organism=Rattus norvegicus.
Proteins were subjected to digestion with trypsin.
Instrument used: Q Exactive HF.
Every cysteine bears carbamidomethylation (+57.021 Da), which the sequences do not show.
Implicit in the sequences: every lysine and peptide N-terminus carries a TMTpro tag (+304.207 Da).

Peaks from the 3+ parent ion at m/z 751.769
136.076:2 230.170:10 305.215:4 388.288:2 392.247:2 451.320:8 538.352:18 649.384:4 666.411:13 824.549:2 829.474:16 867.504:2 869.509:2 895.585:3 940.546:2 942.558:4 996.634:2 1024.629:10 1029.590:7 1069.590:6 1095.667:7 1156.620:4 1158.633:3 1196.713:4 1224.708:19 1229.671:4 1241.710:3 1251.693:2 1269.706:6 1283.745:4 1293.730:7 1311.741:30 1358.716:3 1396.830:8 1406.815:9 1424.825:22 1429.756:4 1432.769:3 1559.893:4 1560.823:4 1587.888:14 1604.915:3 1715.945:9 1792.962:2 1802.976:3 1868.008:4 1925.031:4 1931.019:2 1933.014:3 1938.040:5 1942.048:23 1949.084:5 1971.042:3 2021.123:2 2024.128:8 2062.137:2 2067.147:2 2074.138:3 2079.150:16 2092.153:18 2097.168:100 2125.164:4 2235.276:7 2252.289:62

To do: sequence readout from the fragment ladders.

Since the precursor at m/z 751.769 has charge 3+, its neutral mass is 2252.285 Da.

The y ions, taken from the C-terminus, build up from water plus a proton (19.018):
y1 451.320: +432.302 = K(+304.21)
y2 538.352: +87.032 = S
y3 666.411: +128.059 = Q
y4 829.474: +163.063 = Y
y5 942.558: +113.084 = L/I
y6 1029.590: +87.032 = S
y7 1158.633: +129.043 = E
y8 1229.671: +71.038 = A
y9 1358.716: +129.045 = E
y10 1429.756: +71.040 = A
From the end of the y ladder to the whole peptide (MH+): 823.54 = maybe K(+304.21) + S, after taking off the terminal +304.21; order not shown

Reading from the N-terminal end, the b series starts at a proton (1.007):
b1 392.247: +391.240 = S with the terminal +304.21
b2 824.549: +432.302 = K(+304.21)
b3 895.585: +71.036 = A
b4 1024.629: +129.044 = E
b5 1095.667: +71.038 = A
b6 1224.708: +129.041 = E
b7 1311.741: +87.033 = S
b8 1424.825: +113.084 = L/I
b9 1587.888: +163.063 = Y
b10 1715.945: +128.057 = Q
b11 1802.976: +87.031 = S
What is left from the last b ion to MH+ less water: 432.31 = K(+304.21)

It matches SKAEAESLYQSK, which is 2252.283 Da by calculation. The steps do not tell L from I, so the letters chosen there are not shown by the ladders.

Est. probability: 99%
Explained peaks: 136.08: immonium Y, 305.22: intact tag, 392.25: b1, 451.32: y1, 538.35: y2, 649.38: y3-NH3, 666.41: y3, 824.55: b2, 829.47: y4, 895.59: b3, 942.56: y5, 996.63: a4, 1024.63: b4, 1029.59: y6, 1095.67: b5, 1158.63: y7, 1196.71: a6, 1224.71: b6, 1229.67: y8, 1283.75: a7, 1293.73: b7-H2O, 1311.74: b7, 1358.72: y9, 1396.83: a8, 1406.82: b8-H2O, 1424.83: b8, 1429.76: y10, 1559.89: a9, 1587.89: b9, 1715.95: b10, 1802.98: b11